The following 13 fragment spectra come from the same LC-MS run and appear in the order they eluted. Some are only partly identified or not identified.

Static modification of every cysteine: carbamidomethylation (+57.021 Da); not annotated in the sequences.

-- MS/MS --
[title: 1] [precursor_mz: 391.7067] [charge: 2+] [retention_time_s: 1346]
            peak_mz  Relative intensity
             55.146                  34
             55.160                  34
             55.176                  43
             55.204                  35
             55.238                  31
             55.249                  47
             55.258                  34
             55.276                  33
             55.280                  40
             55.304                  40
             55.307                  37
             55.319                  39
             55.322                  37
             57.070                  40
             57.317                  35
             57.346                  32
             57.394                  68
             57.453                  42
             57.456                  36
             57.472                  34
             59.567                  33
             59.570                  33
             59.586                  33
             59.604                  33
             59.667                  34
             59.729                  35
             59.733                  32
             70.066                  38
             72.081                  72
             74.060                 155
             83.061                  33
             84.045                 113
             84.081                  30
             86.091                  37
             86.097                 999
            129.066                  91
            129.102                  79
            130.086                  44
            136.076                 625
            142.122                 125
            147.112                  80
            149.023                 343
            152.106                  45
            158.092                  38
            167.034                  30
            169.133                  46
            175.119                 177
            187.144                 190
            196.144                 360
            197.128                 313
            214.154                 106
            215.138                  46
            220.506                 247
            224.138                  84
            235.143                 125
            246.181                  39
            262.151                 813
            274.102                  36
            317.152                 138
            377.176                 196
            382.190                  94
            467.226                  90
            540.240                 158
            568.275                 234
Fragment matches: none
Call: none found

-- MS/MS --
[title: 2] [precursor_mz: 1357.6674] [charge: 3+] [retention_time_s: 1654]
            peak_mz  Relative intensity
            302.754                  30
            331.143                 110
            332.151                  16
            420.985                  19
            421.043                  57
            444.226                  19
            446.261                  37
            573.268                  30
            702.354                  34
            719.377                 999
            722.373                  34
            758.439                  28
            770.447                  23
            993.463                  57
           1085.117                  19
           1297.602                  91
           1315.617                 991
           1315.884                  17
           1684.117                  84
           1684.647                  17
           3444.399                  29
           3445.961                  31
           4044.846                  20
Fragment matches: none
Call: unknown

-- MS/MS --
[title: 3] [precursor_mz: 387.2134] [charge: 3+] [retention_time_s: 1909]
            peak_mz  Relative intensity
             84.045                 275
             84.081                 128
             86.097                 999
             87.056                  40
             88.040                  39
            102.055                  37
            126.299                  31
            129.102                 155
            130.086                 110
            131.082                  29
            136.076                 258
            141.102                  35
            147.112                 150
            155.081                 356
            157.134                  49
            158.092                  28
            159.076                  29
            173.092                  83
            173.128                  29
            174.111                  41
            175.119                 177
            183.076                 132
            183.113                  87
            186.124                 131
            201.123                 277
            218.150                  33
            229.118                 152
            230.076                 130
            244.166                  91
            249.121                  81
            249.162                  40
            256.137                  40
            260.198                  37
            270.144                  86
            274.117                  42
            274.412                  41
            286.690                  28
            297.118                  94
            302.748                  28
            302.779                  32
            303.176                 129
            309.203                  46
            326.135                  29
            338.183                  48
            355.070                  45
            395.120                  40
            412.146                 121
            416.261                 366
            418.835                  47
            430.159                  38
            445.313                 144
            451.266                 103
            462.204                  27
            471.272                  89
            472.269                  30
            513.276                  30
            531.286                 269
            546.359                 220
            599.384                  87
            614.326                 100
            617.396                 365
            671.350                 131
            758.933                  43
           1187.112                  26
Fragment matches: none
Call: not identified

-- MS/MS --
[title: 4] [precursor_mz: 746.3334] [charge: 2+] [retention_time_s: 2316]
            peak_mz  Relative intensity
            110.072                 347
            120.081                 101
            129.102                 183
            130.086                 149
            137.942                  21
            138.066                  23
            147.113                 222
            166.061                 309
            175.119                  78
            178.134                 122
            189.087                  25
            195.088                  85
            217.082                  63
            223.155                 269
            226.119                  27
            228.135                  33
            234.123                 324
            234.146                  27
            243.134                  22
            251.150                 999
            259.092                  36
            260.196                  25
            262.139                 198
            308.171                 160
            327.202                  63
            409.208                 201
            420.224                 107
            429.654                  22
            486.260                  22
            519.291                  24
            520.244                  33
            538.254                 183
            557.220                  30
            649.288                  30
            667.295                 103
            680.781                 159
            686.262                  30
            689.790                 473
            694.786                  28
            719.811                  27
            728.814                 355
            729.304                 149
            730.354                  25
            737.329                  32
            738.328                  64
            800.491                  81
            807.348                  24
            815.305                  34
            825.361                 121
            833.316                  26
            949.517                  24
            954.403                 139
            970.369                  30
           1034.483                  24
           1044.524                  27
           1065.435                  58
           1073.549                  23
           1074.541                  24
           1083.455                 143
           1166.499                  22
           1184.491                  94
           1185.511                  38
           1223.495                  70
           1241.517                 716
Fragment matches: none
Call: no peptide assigned

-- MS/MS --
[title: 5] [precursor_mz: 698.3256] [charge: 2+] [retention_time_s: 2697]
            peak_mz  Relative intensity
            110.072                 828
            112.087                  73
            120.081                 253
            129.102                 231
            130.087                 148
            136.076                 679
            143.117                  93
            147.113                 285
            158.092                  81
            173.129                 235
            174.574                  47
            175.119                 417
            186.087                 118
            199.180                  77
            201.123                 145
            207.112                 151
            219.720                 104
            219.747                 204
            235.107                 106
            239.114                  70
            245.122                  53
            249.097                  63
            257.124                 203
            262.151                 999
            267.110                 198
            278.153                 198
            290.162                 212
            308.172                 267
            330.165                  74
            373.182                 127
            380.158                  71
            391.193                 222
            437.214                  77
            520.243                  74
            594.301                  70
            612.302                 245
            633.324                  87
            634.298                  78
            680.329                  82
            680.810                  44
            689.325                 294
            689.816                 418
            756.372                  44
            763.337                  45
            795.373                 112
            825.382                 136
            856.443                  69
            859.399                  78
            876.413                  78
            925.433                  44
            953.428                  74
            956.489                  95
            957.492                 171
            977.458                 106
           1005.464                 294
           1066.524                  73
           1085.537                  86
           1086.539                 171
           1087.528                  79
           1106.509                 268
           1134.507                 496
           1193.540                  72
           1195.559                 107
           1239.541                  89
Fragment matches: none
Call: no reliable match

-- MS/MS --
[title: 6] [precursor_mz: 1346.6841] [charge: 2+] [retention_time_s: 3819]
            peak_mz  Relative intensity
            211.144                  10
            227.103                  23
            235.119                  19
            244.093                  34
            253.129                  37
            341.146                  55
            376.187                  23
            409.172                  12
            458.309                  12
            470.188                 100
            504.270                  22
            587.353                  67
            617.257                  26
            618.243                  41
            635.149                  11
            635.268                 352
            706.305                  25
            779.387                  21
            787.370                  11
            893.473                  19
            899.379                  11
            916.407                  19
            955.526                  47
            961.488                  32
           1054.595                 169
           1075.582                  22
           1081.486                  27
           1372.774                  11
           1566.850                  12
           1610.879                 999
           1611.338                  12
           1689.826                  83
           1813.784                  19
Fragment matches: none
Call: none found

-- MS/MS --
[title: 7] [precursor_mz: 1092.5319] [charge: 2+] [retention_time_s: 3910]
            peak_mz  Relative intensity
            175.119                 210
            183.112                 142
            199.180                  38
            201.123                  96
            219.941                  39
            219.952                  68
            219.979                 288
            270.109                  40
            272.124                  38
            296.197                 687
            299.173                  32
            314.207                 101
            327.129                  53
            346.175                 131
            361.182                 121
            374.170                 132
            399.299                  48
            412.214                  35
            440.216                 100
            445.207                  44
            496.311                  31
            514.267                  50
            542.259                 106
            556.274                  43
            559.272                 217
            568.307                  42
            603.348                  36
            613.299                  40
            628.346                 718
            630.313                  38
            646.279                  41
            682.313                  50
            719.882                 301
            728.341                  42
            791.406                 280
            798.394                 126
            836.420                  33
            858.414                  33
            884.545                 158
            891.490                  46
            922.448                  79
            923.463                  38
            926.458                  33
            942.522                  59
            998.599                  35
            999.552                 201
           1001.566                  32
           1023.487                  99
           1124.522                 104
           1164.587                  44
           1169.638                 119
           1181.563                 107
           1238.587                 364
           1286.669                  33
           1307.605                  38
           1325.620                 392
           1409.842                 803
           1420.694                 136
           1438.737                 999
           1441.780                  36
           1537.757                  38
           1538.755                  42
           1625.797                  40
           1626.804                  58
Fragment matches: none
Call: no peptide assigned

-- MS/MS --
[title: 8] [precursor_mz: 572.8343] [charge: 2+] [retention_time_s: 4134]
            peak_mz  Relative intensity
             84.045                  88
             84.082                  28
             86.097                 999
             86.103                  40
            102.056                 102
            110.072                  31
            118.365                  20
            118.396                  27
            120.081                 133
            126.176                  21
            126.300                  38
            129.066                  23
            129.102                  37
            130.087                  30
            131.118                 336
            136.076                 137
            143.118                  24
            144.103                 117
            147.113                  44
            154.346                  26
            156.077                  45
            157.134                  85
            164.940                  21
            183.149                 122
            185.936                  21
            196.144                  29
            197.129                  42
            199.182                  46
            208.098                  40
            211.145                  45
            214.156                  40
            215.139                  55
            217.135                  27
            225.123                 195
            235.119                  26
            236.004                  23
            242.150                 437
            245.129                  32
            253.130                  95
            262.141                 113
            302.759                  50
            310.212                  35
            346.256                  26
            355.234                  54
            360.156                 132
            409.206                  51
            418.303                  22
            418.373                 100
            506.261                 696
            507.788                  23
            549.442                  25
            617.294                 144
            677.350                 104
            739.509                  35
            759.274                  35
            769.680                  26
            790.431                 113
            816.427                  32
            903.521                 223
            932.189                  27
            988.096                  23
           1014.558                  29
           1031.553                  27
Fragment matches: 147.113 [y1 +K] | 677.350 [y6] | 790.431 [y7 +L] | 903.521 [y8 +L] | 242.150 [b2 +QL] | 355.234 [b3 +L] | 129.102 [y1-H2O] | 130.087 [y1-NH3] | 225.123 [b2-NH3] | 214.156 [a2] | 84.045 [E-H2O immonium] | 84.082 [K-NH3 immonium] | 86.097 [L/I immonium] | 102.056 [E immonium]
Call: QLLLADEKSK (prob. 50%); alternatively something unlisted (prob. 50%)

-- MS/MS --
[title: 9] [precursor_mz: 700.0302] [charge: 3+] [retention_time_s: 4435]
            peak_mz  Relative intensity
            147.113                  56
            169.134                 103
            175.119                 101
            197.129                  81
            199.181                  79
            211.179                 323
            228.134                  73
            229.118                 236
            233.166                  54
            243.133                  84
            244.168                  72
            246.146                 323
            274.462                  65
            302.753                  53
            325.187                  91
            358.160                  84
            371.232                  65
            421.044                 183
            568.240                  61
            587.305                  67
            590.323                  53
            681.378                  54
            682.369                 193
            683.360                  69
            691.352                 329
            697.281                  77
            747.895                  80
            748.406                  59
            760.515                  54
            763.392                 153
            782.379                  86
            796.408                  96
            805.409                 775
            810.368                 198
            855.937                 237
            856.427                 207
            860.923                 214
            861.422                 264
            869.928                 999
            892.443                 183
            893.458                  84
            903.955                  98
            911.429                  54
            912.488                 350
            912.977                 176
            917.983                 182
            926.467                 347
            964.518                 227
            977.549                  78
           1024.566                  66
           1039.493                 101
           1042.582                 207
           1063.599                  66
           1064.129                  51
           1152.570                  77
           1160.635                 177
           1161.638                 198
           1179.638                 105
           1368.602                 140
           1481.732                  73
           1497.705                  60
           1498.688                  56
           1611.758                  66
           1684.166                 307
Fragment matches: none
Call: no reliable match

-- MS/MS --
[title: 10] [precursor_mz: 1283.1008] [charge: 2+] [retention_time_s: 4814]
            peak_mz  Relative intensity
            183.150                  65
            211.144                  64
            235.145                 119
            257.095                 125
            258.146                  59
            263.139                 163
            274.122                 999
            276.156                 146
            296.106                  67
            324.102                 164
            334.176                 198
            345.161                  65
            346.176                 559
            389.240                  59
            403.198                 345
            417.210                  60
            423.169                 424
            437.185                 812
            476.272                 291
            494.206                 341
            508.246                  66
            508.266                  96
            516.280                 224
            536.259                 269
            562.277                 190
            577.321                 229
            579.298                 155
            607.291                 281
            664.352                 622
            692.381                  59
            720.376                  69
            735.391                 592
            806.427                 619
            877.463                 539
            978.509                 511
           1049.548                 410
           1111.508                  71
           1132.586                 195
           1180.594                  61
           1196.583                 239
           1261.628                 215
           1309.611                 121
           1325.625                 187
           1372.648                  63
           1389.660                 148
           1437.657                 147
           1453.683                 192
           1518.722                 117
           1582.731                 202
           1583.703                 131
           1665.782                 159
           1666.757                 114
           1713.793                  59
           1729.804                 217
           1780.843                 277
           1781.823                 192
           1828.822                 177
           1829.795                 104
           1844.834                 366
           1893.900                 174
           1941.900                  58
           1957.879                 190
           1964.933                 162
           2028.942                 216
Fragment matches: none
Call: none found
Seems to contain ions of: LCYVALDFEQEM[Oxidation]ATAAASTSLEK/2 at m/z 1282.60, with 274.122 [b2] | 276.156 [y2] | 389.240 [y3] | 437.185 [b3] | 476.272 [y4] | 577.321 [y5] | 607.291 [b5] | 664.352 [y6] | 720.376 [b6] | 735.391 [y7] | 806.427 [y8] | 877.463 [y9] | 978.509 [y10] | 1049.548 [y11] | 1111.508 [b9] | 1196.583 [y12] | 1325.625 [y13] | 1453.683 [y14] | 1582.731 [y15] | 1729.804 [y16] | 1844.834 [y17] | 2028.942 [y19]

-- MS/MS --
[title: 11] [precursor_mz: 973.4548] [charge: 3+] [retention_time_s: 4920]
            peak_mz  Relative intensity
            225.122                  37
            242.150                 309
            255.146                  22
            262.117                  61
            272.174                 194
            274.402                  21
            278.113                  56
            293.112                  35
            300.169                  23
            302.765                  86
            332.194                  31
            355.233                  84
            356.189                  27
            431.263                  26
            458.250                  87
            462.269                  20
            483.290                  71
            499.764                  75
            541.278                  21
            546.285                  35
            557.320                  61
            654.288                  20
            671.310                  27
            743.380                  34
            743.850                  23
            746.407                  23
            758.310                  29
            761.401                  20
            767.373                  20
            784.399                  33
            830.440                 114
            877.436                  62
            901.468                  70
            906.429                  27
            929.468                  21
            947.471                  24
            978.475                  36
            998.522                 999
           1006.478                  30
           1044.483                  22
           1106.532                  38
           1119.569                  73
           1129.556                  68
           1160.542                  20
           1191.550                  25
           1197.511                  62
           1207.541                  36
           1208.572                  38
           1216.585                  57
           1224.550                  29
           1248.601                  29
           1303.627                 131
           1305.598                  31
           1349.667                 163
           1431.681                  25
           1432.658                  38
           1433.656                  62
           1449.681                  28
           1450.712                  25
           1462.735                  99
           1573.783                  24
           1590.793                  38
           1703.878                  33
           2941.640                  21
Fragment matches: none
Call: none found

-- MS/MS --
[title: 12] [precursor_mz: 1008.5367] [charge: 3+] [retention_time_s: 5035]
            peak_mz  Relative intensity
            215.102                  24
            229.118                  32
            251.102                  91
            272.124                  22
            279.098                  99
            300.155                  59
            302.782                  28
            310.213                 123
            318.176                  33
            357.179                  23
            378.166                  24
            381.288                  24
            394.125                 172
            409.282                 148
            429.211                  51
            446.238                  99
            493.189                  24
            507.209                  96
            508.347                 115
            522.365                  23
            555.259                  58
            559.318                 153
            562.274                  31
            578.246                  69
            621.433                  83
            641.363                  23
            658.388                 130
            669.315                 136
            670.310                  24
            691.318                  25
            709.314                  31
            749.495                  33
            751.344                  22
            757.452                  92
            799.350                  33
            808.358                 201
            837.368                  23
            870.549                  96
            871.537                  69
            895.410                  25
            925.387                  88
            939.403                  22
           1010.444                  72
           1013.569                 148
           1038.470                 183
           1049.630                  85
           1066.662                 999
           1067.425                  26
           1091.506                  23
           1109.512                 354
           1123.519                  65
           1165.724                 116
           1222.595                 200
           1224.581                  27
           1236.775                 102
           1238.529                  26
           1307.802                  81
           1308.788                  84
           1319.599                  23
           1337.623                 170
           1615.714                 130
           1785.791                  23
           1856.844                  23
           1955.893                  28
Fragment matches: none
Call: no confident match
Seems to contain ions of: VDIDEHSELALDYDVAAVPVLVVLQNGK/3 at m/z 1007.87, with 215.102 [b2] | 318.176 [y3] | 446.238 [y4] | 559.318 [y5] | 658.388 [y6] | 709.314 [b6] | 757.452 [y7] | 925.387 [b8] | 1038.470 [b9] | 1066.662 [y10] | 1109.512 [b10] | 1165.724 [y11] | 1222.595 [b11] | 1236.775 [y12] | 1307.802 [y13] | 1337.623 [b12] | 1615.714 [b14] | 1856.844 [b17]

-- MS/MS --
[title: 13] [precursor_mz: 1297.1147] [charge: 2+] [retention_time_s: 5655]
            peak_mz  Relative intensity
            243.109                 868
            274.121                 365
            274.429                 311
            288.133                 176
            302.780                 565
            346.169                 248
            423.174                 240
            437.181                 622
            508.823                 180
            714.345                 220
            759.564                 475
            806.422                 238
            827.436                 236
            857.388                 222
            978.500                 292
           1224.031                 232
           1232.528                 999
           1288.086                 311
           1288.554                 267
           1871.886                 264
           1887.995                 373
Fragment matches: none
Call: not identified

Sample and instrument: The sample was prepared from Drosophila melanogaster. Experimental condition: material: flight muscle. The sample was digested using trypsin. Recorded with HCD fragmentation (instrument: Q Exactive HF).